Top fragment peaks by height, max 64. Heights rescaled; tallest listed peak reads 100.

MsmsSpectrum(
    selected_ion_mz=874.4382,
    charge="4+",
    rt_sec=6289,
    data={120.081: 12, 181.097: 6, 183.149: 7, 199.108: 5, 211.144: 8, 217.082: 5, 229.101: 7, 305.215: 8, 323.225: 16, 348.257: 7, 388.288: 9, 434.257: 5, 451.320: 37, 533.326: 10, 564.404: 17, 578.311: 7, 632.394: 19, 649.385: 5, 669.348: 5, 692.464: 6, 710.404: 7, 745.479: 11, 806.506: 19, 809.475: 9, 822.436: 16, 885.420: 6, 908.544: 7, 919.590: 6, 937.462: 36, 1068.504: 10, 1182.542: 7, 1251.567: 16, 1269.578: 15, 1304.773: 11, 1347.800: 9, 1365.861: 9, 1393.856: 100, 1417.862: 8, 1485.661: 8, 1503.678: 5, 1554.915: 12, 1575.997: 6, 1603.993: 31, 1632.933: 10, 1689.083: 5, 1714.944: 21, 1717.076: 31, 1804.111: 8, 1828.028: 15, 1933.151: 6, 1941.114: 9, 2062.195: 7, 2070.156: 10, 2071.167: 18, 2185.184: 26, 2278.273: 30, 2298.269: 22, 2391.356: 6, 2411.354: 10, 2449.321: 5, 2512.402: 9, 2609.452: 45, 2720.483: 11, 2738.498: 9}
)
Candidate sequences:
#1 (tmtpro)-DASLMDMNSFSPMMPTSPLSMINQIK(tmtpro) (high, 99%)
Modified residues: a TMTpro tag on the N-terminus and a TMTpro tag on K26
Formula: C138[13C]14H250N32[15N]4O46S5
Bond coverage: 14 of 25
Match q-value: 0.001
Source protein: Sorting nexin 7 (Snx7, F7EXP7)
Organism: Rattus norvegicus
Residues the ladder does not order: D1-S3, L4-M5, F10-S11, P12-M14, P15-S17, P18-M21
Ion assignments: 451.32 y1, 937.46 b6, 806.51 y4, 564.40 y2, 1251.57 b9-18, 822.44 b5, 1269.58 b9, 120.08 immonium F, 1068.50 b7, 1632.93 y12, 1347.80 y9, 305.22 intact tag, 1485.66 b11-18, 1182.54 b8, 578.31 b3, 919.59 y5, 692.46 y3, 1503.68 b11

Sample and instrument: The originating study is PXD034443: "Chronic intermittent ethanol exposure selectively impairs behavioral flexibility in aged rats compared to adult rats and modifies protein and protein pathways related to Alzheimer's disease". The specimen is from Rattus norvegicus. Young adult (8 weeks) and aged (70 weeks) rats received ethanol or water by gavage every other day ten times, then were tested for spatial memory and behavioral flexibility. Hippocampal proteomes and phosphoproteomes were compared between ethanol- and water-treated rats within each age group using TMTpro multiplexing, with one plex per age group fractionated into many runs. The sample: material: hippocampus; time: aged (70 weeks old at start); tmt mix: ethanol gavage and water gavage rats; fraction: 15. The digesting enzyme was trypsin. Measurements were performed with Q Exactive HF as the instrument.